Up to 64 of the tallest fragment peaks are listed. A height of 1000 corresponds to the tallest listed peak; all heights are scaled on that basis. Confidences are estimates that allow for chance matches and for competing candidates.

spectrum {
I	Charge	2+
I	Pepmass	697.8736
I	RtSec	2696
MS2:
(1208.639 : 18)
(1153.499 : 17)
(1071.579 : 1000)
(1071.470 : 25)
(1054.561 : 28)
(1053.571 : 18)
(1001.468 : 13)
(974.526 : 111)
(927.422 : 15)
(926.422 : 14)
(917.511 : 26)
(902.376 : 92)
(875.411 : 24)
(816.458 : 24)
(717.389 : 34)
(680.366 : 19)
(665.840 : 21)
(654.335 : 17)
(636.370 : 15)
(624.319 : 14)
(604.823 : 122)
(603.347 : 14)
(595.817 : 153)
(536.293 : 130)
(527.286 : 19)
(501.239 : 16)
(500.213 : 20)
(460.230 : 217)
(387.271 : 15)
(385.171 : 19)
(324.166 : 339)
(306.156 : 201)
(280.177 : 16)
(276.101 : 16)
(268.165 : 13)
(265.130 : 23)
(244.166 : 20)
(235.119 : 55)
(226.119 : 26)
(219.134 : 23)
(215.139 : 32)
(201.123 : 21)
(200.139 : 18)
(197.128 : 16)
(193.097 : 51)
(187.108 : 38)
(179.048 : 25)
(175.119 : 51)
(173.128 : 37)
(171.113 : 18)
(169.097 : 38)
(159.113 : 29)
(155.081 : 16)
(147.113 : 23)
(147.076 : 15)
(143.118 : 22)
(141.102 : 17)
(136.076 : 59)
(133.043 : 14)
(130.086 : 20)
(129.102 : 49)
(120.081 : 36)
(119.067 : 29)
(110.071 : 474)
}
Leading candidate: SVHPGTVNSELVR, probability 99%
Modified residues: none
Calculated mass: 1393.7314 Da
Intensity explained: 78%
Peptide ends: one end was not made by the enzyme
Peak annotations:
110.071	imm(H)
155.081	int. PG
159.113	a2
169.097	b2-H2O
173.128	int. TV-CO
175.119	y1
187.108	b2
201.123	int. TV
235.119	int. HP
306.156	b3-H2O
324.166	b3
387.271	y3
460.230	b5-H2O
527.286	y10-H2O++
536.293	y10++
595.817	y11-H2O++
603.347	y5
604.823	y11++
717.389	y6
816.458	y7
917.511	y8
974.526	y9
1053.571	y10-H2O
1054.561	y10-NH3
1071.579	y10
1208.639	y11

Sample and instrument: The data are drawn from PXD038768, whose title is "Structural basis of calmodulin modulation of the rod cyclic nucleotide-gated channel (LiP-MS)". Derived from Bos taurus. The sample: material: rod outer segment membranes. Enzyme used for proteolysis: trypsin. Note that the data were acquired on Orbitrap Exploris 480 with HCD fragmentation.